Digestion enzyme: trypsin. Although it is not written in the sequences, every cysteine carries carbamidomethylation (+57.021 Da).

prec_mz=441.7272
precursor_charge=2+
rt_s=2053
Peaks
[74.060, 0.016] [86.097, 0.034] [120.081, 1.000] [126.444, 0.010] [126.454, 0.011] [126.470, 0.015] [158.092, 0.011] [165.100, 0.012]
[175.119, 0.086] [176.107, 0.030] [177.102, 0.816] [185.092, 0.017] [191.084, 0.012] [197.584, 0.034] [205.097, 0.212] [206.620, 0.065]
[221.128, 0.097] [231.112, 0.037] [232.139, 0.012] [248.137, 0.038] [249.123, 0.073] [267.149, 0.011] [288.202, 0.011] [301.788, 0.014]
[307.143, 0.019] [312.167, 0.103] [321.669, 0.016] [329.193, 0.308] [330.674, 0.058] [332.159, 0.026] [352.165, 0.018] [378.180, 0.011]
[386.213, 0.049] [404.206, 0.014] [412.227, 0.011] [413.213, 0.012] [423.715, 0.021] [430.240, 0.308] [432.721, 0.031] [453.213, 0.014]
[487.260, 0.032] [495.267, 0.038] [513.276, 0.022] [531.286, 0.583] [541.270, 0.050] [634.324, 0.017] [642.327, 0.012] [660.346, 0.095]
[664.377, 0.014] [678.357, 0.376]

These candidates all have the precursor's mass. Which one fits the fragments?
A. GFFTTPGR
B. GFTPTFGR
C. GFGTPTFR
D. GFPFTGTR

It's A: GFFTTPGR.

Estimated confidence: firm
Peak labels: 74.060 is imm T, 120.081 is imm F, 158.092 is y1-NH3, 175.119 is y1, 177.102 is a2, 205.097 is b2, 206.620 is y4-H2O++, 221.128 is FT-CO internal, 231.112 is FT-H2O internal, 232.139 is y2, 249.123 is FT internal, 312.167 is y3-NH3, 329.193 is y3, 330.674 is y6-H2O++, 352.165 is b3, 404.206 is y7-H2O++, 412.227 is y4-H2O, 413.213 is y7++, 430.240 is y4, 432.721 is precursor-H2O++, 453.213 is b4, 513.276 is y5-H2O, 531.286 is y5, 660.346 is y6-H2O, 678.357 is y6